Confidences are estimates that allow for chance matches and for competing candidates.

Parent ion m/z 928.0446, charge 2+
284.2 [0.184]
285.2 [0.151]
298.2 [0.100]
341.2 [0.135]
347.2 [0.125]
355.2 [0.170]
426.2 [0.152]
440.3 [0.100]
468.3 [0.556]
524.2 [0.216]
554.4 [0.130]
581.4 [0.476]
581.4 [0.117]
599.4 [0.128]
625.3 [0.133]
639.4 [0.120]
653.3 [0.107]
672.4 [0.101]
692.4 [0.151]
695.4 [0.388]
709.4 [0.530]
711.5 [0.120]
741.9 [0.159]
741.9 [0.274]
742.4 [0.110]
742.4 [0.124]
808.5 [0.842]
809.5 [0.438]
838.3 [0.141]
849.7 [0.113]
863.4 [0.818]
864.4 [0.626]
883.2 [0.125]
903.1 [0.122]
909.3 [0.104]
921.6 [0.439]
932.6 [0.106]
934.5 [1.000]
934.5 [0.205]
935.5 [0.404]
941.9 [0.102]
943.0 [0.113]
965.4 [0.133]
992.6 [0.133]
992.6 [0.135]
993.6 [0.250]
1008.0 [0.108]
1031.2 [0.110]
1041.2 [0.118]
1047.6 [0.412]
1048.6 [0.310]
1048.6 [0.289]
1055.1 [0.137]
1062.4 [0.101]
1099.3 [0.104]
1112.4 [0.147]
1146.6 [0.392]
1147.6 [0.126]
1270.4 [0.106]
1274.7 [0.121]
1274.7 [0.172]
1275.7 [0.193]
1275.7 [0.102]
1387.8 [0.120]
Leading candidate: LGLIALQVIAPLEYWR
Assignment confidence: secure
Close rivals: none in contention
Modified residues: none
Calculated mass: 1854.0767 Da
Matched intensity: 52%
Cleavages seen: 9 of 15
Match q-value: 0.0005
Measured neutral mass: 1854.075 Da
Residues whose order the peaks leave open: L1-L3, I4-A5, P11-L12, Y14-R16
What each peak is: y3 at 524.2, y4 at 653.3, y6 at 863.4, y7 at 934.5, y8 at 1047.6, y9 at 1146.6, y10 at 1274.7, y11 at 1387.8, b3 at 284.2, b5 at 468.3, b6 at 581.4, b7 at 709.4, b8 at 808.5, b9 at 921.6, b10 at 992.6, b7-NH3 at 692.4, a5 at 440.3, b8 M+1 at 809.5, y8 M+1 at 1048.6, y9 M+1 at 1147.6

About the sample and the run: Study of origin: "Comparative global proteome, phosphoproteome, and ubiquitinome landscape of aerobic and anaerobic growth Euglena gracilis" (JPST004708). Derived from Euglena gracilis. Sample conditions: strain: NIES-48; material: cells; treatment: anaerobic (sealed, dark, no shaking, 2 days); medium: nitrogen-free modified Cramer-Myers medium pH 3.5; extract: K-epsilon-GG ubiquitin remnant peptide enrichment; method: timsTOF HT, 60 min gradient, DDA. Protein cleavage by trypsin. MS2 resolution: low (0.5 m/z tolerance).